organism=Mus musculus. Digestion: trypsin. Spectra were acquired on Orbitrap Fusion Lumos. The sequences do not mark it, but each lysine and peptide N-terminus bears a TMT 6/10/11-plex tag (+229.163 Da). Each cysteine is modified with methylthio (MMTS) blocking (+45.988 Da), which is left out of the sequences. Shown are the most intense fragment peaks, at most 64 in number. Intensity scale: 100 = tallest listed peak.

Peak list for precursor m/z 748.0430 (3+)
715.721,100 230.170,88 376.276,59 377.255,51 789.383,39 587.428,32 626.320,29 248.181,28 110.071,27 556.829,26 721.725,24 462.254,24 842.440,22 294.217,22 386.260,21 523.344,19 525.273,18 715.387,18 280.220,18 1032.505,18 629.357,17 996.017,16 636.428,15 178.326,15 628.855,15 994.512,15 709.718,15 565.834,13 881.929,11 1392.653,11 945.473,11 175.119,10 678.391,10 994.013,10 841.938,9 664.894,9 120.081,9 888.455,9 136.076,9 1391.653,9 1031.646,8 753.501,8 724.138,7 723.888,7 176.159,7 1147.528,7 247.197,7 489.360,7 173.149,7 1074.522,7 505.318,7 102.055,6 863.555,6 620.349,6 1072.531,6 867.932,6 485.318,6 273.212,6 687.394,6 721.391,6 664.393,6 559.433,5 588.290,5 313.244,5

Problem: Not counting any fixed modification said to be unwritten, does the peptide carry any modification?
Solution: Yes. Reportable: phosphorylation on S3.

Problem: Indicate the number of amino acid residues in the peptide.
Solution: 13 residues in total.

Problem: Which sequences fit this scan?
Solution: KPS[Phospho]PFDSGVYTCK
Match confidence: high

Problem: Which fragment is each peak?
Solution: [(120.08, "imm(F)"), (136.08, "imm(Y)"), (230.17, "whole tag"), (294.22, "b1++"), (376.28, "y1"), (377.26, "b3-H3PO4++"), (525.27, "y2"), (556.83, "b6-H3PO4++"), (559.43, "a1"), (587.43, "b1"), (626.32, "y3"), (628.86, "b8-H3PO4++"), (629.36, "b8-H3PO4++ iso1"), (678.39, "b9-H3PO4++"), (715.39, "prec-H3PO4+++"), (753.50, "b3-H3PO4"), (789.38, "y4"), (888.46, "y5"), (945.47, "y6"), (1032.51, "y7"), (1147.53, "y8"), (1391.65, "y10"), (1392.65, "y10 iso1")]

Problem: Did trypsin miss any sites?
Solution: No, none.

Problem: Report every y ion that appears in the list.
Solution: y1, y2, y3, y4, y5, y6, y7, y8 and y10.

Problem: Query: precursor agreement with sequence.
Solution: We calculate m/z 748.0467, so the error is -5.0 ppm.